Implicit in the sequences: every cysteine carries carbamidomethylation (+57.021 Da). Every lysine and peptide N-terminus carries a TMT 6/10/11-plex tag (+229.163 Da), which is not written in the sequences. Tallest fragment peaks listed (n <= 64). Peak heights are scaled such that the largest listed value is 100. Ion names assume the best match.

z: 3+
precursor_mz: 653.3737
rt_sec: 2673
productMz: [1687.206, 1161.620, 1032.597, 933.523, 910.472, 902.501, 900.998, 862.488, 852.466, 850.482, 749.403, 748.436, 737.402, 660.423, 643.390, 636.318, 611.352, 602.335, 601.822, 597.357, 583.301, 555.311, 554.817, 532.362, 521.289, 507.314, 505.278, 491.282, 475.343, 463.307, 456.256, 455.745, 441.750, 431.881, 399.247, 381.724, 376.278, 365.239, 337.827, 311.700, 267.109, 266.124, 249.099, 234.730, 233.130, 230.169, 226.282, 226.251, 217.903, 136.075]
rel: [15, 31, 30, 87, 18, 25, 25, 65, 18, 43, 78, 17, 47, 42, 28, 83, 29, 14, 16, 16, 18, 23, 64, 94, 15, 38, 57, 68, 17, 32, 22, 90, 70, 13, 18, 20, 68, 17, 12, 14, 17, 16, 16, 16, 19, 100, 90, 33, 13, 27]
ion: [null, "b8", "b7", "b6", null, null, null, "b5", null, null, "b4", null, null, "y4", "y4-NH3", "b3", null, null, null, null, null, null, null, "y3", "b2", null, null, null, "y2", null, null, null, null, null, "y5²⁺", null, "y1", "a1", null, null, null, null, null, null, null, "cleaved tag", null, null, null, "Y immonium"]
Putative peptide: YQDLLAVEHQGVK
ID confidence: 99%
PTMs: only the fixed ones | Precursor error: -2.3 ppm | Matched intensity: 43% | Cleavages seen: 11 of 12 | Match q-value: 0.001 | Protein match: SET domain-containing protein 9 (SETD9, Q8NE22) | Location: 86-98 | Order not fixed by the main ion series: Y1-Q2

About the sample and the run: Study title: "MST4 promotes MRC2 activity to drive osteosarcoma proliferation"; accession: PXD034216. This sample is of Homo sapiens origin. The sample: strain: SaOS-2; material: osteosarcoma cells; tmt mix: MST4 overexpression and empty vector control, three replicates each. The enzyme used for digestion was trypsin. Acquisition: HCD on Orbitrap Fusion.